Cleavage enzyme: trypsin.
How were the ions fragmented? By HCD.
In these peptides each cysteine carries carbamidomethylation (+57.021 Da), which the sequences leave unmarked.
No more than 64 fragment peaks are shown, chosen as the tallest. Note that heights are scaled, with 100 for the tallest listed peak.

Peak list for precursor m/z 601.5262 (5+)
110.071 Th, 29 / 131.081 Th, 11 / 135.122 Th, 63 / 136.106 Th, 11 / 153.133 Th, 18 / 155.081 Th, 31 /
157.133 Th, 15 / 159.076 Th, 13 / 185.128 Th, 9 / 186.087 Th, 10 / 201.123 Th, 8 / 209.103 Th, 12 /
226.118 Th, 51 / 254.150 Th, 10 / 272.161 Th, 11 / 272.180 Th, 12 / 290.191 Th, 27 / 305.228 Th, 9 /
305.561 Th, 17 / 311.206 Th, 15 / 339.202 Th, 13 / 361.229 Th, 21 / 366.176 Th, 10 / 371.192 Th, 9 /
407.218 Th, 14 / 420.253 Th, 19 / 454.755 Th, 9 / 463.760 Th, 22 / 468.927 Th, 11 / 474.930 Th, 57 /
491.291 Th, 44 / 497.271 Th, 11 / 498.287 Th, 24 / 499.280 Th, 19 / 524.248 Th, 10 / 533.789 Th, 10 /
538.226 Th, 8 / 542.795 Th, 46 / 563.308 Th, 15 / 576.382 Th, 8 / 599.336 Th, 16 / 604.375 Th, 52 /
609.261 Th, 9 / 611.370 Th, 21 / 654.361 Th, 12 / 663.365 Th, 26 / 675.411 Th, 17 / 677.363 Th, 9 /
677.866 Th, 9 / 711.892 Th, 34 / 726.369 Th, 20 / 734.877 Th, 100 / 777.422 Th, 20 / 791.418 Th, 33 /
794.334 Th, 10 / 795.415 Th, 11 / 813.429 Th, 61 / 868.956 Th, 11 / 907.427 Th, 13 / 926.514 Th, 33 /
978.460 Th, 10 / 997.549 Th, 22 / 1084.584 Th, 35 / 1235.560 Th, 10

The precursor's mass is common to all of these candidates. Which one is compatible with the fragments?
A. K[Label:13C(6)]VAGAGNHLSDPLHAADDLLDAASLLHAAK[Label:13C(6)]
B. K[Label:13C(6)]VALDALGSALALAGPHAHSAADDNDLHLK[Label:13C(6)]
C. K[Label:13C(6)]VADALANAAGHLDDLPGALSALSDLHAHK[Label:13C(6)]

The peptide is K[Label:13C(6)]VADALANAAGHLDDLPGALSALSDLHAHK[Label:13C(6)] (C).

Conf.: 99%
Fragment annotation:
734.88 → b(15)++
135.12 → y(1)-H2O
813.43 → y(7)
474.93 → y(14)+++
604.38 → b(6)
226.12 → internal PGA
542.80 → y(10)++
491.29 → b(5)
1084.58 → y(10)
711.89 → y(14)++
926.51 → y(8)
791.42 → b(16)++
155.08 → internal PG
110.07 → immonium H
290.19 → y(2)
663.37 → y(13)++
498.29 → y(4)
463.76 → y(8)++
997.55 → y(9)
361.23 → y(3)
611.37 → y(5)
726.37 → b(15)-NH3++
420.25 → b(4)
499.28 → y(9)++
153.13 → y(1)
675.41 → b(7)
599.34 → y(11)++
157.13 → internal AL-CO
563.31 → b(12)++
407.22 → y(7)++
339.20 → internal LPGA
159.08 → internal SA
272.18 → y(2)-H2O
209.10 → internal HA
654.36 → y(13)-H2O++
272.16 → internal ALS
136.11 → y(1)-NH3
795.42 → y(7)-H2O
131.08 → internal SA-CO
497.27 → internal PGALSA
366.18 → internal HLD
186.09 → internal AN
533.79 → y(10)-H2O++
254.15 → internal ALS-H2O
371.19 → internal ADAL
185.13 → internal AL
454.76 → y(8)-H2O++
305.23 → b(3)
677.87 → b(14)++ M+1
677.36 → b(14)++
201.12 → internal LS
576.38 → a(6)